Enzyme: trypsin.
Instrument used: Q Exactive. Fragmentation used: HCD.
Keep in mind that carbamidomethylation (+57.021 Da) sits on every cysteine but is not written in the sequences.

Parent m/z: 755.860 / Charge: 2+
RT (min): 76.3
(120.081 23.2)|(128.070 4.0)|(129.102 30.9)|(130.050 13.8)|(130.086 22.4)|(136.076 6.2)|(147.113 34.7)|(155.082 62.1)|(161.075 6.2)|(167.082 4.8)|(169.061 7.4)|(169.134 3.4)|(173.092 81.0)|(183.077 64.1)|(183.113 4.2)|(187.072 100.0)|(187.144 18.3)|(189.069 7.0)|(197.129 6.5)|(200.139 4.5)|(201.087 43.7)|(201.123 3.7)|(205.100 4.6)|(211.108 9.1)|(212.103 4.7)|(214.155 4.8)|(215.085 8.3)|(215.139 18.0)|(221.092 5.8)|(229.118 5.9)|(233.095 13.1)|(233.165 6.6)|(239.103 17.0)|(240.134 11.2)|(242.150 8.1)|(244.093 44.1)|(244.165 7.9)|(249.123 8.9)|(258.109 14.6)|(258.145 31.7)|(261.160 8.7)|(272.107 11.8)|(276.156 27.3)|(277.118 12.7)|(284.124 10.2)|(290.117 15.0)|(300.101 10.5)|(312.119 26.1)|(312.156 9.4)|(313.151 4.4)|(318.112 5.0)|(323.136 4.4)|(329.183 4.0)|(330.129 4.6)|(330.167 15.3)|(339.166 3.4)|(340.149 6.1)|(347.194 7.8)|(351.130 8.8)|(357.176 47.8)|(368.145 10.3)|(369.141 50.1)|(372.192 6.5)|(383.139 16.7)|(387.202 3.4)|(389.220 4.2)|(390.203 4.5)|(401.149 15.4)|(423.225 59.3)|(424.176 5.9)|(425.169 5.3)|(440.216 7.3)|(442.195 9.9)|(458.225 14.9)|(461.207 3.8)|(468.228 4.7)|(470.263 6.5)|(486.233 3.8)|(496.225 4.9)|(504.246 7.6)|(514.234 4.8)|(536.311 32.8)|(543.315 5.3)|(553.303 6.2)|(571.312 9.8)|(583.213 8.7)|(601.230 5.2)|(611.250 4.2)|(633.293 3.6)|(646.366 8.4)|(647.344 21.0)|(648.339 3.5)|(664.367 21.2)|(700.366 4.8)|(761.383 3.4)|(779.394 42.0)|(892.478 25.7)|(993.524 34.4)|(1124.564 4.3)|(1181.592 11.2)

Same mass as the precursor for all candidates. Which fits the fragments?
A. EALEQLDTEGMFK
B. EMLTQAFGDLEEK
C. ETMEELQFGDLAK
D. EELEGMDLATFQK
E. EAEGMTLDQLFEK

Answer: E (EAEGMTLDQLFEK). Match counts for b and y ions: 2 for A, 2 for B, 1 for C, 1 for D and 13 for E.

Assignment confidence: 0.99
Fragment annotation: y1 (147.113), y2 (276.156), y3 (423.225), y4 (536.311), y5 (664.367), y6 (779.394), y6++ (390.203), y7 (892.478), y8 (993.524), y9 (1124.564), y10 (1181.592), b2 (201.087), b3 (330.129), y1-H2O (129.102), y1-NH3 (130.086), y2-H2O (258.145), y5-NH3 (647.344), y6-H2O (761.383), b2-H2O (183.077), b3-H2O (312.119), b4-H2O (369.141), b6-H2O (601.230), a2 (173.092), GM-CO internal (161.075), EG-H2O internal (169.061), EG internal (187.072), TL-CO internal (187.144), GM internal (189.069), TL-H2O internal (197.129), LD-CO internal (201.123), MT-CO internal (205.100), QL-CO internal (214.155), MT-H2O internal (215.085), TL internal (215.139), LD internal (229.118), MT internal (233.095), LF-CO internal (233.165), QL internal (242.150), DQ internal (244.093), FE-CO internal (249.123), AEG internal (258.109), LF internal (261.160), GMT-H2O internal (272.107), FE internal (277.118), GMT internal (290.117), EGM-H2O internal (300.101), TLD-H2O internal (312.156), EGM internal (318.112), TLD internal (330.167), LDQ internal (357.176), QLF internal (389.220), TLDQ internal (458.225), MTLD internal (461.207), LDQL internal (470.263), DQLF internal (504.246), immonium F (120.081)